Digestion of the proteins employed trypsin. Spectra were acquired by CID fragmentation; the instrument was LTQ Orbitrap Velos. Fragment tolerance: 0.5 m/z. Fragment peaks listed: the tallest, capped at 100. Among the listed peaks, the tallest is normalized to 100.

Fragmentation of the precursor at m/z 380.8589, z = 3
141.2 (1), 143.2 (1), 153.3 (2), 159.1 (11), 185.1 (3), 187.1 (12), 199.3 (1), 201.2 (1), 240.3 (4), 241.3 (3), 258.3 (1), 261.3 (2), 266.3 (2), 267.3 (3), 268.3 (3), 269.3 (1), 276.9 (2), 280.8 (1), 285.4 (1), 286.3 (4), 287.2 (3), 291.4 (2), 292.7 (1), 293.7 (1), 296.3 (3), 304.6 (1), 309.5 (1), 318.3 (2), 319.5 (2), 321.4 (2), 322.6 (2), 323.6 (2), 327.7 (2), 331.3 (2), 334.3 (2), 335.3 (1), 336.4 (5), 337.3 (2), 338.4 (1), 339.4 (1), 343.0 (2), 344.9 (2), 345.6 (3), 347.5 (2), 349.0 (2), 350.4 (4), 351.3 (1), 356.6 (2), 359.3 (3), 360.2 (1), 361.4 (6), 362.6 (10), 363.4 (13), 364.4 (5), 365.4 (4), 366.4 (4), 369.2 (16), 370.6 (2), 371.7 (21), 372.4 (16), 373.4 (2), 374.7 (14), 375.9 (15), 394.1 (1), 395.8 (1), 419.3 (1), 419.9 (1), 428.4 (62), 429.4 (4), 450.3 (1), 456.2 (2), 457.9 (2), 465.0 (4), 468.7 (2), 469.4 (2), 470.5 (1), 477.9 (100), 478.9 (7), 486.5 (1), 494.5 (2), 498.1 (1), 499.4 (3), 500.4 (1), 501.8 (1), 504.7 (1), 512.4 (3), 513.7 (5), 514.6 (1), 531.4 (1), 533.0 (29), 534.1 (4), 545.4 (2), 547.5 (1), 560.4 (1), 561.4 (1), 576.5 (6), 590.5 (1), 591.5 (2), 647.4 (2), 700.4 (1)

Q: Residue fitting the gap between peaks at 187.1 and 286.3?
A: A gap of 99.2 fits valine (V), residue mass 99.1.

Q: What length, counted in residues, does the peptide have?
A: It contains 10 residues.

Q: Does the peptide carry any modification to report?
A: Yes, it bears a heavy SILAC label on K10.

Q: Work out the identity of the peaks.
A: 153.3 -> y1, 159.1 -> a2, 187.1 -> b2, 286.3 -> b3, 296.3 -> y5(2+), 361.4 -> y3, 428.4 -> y7(2+), 477.9 -> y8(2+)

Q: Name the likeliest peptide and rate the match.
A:
* DAVTYTEHAK(+6.02) (prob. 90%)